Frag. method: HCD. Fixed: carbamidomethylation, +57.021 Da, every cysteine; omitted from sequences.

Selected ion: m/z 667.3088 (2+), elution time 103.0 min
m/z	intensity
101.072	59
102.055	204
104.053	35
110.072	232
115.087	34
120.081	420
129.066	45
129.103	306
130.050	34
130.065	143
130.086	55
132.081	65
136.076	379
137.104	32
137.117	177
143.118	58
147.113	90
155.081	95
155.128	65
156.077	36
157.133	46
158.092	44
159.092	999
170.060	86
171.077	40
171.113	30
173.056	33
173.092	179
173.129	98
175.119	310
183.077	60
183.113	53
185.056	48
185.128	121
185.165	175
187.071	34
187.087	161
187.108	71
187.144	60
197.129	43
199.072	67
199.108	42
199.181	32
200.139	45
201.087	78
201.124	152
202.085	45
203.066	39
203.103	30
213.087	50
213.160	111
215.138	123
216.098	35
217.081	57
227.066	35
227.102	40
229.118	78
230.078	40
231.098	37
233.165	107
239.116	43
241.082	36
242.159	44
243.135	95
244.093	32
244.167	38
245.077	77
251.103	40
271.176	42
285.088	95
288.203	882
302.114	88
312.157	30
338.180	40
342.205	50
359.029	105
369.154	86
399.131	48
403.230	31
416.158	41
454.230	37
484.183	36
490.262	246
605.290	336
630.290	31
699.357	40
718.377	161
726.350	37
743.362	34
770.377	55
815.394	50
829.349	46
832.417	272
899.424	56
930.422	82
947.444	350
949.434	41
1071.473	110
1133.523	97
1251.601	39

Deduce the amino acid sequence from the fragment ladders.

Precursor m/z 667.3088, charge 2+, neutral mass 1332.603 Da.

y ions: C-terminus first, starting mass water plus a proton (19.018):
y1 175.119: +156.101 = R
y2 288.203: +113.084 = L/I
y3 403.230: +115.027 = D
y4 490.262: +87.032 = S
y5 605.290: +115.028 = D
y6 718.377: +113.087 = L/I
y7 832.417: +114.040 = N
y8 947.444: +115.027 = D
y9 1133.523: +186.079 = W
Remainder from the last y ion to MH+: 200.09 = maybe A + E; order not shown

Combined: <200.09>WDNLDSDLR. These steps give only the mass of each gap. L stands for leucine or isoleucine, which have the same mass.

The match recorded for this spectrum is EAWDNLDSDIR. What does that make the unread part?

EA weighs 200.080, for the gap of 200.09.
Calculated mass 1332.595 Da; observed 1332.603 Da.

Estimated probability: 99%
Peak identities:
175.12: y1+
288.20: y2+
403.23: y3+
490.26: y4+
605.29: y5+
718.38: y6+
832.42: y7+
947.44: y8+
1133.52: y9+
201.09: b2+
158.09: y1-NH3+
271.18: y2-NH3+
815.39: y7-NH3+
930.42: y8-NH3+
183.08: b2-H2O+
369.15: b3-H2O+
484.18: b4-H2O+
102.06: a1+
173.09: a2+
185.06: int(DS-H2O)
201.12: int(LD-CO)
203.07: int(DS)
229.12: int(LD)
230.08: int(DN)
302.11: int(WD)
416.16: int(WDN)
159.09: imm. W